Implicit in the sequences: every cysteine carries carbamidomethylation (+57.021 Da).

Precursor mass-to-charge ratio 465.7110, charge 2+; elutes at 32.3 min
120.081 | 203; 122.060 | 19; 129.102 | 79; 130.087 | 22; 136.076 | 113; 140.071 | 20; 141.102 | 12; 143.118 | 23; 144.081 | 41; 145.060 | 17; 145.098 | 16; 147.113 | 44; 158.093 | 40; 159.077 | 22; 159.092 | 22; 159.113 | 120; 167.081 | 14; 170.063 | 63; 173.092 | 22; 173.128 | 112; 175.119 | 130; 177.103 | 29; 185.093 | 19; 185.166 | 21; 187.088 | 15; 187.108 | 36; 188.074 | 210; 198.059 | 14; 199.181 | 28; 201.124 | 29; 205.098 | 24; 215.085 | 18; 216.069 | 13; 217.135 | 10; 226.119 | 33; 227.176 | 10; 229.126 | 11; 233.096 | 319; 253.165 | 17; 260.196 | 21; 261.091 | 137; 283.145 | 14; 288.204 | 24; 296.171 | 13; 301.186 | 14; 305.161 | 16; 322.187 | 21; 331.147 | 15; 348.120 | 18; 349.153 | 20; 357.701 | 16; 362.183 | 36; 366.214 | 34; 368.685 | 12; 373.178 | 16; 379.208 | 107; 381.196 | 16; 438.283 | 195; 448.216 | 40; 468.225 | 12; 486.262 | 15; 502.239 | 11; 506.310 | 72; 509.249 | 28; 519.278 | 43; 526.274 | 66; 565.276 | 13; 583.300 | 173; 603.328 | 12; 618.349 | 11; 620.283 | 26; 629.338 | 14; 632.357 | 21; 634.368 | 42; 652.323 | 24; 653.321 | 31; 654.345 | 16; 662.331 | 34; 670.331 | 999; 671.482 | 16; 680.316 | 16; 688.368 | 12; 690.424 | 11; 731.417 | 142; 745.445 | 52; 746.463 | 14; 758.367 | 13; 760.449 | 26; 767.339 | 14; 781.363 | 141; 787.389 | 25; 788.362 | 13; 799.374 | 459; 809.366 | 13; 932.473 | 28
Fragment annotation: 120.08 (imm(F)); 145.06 (internal SG); 158.09 (y1-NH3); 175.12 (y1); 177.10 (internal GF-CO); 205.10 (internal GF); 233.10 (a2); 261.09 (b2); 305.16 (y2-NH3); 322.19 (y2); 348.12 (b3); 349.15 (internal SGFG); 362.18 (y3-NH3); 379.21 (y3); 509.25 (y4-NH3); 526.27 (y4); 583.30 (y5); 652.32 (y6-H2O); 670.33 (y6); 781.36 (y7-H2O); 799.37 (y7)
Top hit: MESGFGFR (firm)
Mods: none
Elemental formula: C41H59N11O12S
Monoisotopic mass: 929.4065 Da
Matched intensity: 55%
Bonds covered: 7 of 7
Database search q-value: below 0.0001
Protein's organism: Homo sapiens
Measured neutral mass: 929.407 Da
Order not fixed by the main ion series: none

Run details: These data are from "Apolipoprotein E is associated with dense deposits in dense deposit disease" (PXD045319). In terms of species, the sample is from Homo sapiens. Conditions of this sample: material: laser-microdissected glomeruli (FFPE kidney biopsy). Proteolysis was carried out with trypsin.